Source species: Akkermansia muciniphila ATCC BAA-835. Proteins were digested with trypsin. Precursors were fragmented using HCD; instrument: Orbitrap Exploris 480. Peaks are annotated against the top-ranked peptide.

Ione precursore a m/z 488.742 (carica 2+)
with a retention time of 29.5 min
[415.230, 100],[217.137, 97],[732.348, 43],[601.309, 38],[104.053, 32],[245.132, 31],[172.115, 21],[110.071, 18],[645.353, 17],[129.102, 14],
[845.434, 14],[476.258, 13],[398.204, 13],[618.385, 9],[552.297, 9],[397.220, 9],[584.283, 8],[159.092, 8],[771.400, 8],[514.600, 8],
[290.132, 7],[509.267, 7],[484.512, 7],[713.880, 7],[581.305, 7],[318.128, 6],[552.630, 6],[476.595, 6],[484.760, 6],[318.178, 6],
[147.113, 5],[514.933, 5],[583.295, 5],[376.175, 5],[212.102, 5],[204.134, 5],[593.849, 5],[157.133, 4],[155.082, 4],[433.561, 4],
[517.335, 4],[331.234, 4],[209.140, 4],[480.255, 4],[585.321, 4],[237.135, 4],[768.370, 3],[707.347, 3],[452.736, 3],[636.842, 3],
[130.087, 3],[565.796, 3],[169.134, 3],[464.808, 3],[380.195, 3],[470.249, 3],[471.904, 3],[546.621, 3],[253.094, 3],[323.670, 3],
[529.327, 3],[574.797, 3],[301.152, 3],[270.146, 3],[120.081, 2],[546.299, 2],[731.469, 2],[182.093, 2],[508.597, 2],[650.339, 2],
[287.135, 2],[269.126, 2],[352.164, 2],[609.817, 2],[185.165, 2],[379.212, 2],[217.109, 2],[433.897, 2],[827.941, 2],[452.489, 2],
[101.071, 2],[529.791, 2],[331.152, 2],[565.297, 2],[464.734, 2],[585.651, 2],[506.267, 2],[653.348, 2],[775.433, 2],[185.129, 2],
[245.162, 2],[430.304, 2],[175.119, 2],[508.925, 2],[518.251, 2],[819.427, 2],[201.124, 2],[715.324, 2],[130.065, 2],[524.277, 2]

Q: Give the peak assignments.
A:
  147.11 y1
  204.13 y2
  318.18 y3
  415.23 y4
  601.31 y5
  732.35 y6
  845.43 y7
  245.13 b2
  376.18 b3
  129.10 y1-H2O
  130.09 y1-NH3
  397.22 y4-H2O
  398.20 y4-NH3
  584.28 y5-NH3
  715.32 y6-NH3
  217.14 a2
  212.10 internal PN
  269.13 internal PNG
  290.13 internal MW-CO
  318.13 internal MW
  104.05 imm. M
  159.09 imm. W

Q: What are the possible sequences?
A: MLMWPNGK
Confidence: 99%

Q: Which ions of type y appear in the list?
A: y1, y2, y3, y4, y5, y6 and y7.

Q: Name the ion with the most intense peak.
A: Peak m/z 415.230 -> y4: the last 4 residues (PNGK), charge 1+.

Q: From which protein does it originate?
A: 4-alpha-glucanotransferase (Amuc_1621, B2ULZ7), residues 614 to 621.